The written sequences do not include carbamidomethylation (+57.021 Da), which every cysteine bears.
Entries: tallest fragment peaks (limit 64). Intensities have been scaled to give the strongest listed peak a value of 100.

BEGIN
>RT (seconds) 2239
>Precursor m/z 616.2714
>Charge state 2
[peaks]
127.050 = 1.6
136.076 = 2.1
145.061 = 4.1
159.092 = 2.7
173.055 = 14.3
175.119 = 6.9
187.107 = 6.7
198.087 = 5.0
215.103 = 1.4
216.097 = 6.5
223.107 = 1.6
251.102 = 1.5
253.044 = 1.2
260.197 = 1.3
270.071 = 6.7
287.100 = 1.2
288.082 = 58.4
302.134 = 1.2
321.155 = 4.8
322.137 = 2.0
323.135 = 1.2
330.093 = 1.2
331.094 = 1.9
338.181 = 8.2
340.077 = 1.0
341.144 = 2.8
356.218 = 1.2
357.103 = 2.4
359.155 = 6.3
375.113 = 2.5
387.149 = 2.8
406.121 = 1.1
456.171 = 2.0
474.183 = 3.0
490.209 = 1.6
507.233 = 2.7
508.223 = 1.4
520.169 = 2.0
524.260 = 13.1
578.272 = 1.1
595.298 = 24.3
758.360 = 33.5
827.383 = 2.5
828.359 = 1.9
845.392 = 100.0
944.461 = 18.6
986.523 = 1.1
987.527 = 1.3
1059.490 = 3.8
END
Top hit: DGN(deam)VSYAWYR (confidence 0.99)
Mass error: -1.9 ppm
Protein match: Natural killer cell receptor 2B4 (CD244, Q9BZW8)
Position in protein: 162-171
Species: Homo sapiens
Observed mass: 1230.528 Da
Stretches of unproven order: D1-G2
Annotated peaks:
136.08: imm(Y)
145.06: a2
159.09: imm(W)
173.06: b2
175.12: y1
187.11: int VS
215.10: int N(deam)V
223.11: int SY-CO
251.10: int SY
270.07: b3-H2O
288.08: b3
302.13: int N(deam)VS
321.16: y2-NH3
322.14: int SYA
338.18: y2
359.16: a4
387.15: b4
456.17: b5-H2O
474.18: b5
507.23: y3-NH3
524.26: y3
578.27: y4-NH3
595.30: y4
758.36: y5
827.38: y6-H2O
828.36: y6-NH3
845.39: y6
944.46: y7
1059.49: y8

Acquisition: The sample analysed here came from Homo sapiens. The proteins were cleaved with trypsin. Acquired with HCD fragmentation.